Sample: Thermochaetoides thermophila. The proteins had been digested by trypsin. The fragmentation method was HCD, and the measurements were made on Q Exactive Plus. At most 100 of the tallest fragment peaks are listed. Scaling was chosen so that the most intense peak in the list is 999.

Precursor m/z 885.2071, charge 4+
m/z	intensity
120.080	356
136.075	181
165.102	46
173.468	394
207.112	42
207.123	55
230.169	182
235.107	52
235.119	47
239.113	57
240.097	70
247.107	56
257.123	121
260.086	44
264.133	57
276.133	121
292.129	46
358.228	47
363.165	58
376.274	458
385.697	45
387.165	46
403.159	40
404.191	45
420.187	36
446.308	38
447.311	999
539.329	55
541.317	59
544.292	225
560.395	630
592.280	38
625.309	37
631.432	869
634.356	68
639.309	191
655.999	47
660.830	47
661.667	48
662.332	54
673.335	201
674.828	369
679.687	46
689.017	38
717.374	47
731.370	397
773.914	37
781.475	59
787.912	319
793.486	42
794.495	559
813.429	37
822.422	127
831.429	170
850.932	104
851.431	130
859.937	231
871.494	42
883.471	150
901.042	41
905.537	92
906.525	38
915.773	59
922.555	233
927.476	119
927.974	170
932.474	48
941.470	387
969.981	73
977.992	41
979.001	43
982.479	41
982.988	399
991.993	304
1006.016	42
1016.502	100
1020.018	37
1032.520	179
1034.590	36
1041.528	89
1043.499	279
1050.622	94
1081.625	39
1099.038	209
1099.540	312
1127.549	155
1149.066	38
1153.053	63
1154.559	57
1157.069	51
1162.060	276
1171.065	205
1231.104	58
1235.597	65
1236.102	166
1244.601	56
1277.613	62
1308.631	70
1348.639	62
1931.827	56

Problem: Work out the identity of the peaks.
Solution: 376.274: y1 +K(+229.16); 447.311: y2 +A; 560.395: y3 +I; 631.432: y4 +A; 794.495: y5 +Y; 922.555: y6 +Q; 358.228: b1 +(+229.16)-Q; 544.292: b3 +AD; 673.335: b4 +E; 883.471: b6 +PL; 1043.499: b7 +C(+57.02); 1277.613: b9 +PH; 639.309: b9 2+; 1348.639: b10 +A; 674.828: b10 2+; 731.370: b11 2+ +L; 787.912: b12 2+ +L; 831.429: b13 2+ +S; 859.937: b14 2+ +G; 941.470: b15 2+ +Y; 991.993: b16 2+ +T; 1041.528: b17 2+ +V; 1099.038: b18 2+ +D; 1127.549: b19 2+ +G; 1171.065: b20 2+ +S; 1244.601: b21 2+ +F; 1308.631: b22 2+ +Q; 822.422: b13-H2O 2+; 850.932: b14-H2O 2+; 851.431: b14-NH3 2+; 982.988: b16-H2O 2+; 1032.520: b17-H2O 2+; 1162.060: b20-H2O 2+; 1235.597: b21-H2O 2+; 207.112: int SF-CO; 207.123: int PH-CO; 235.107: int SF; 235.119: int PH; 257.123: int QQ; 260.086: int DGS; 264.133: int QY-CO; 276.133: int FQ; 292.129: int QY; 363.165: int SFQ; 404.191: int FQQ; 420.187: int QQY; 120.080: immonium F; 136.075: immonium Y; 230.169: cleaved tag; 1099.540: b18 2+ M+1; 1236.102: b21-H2O 2+ M+1

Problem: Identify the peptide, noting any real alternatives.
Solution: (+229.16)-QADEPLC(+57.02)PHALLSGYTVDGSFQQYAIAK(+229.16)
Probability: 99%

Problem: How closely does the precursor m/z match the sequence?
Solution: -0.6 ppm, based on a calculated m/z of 885.2077.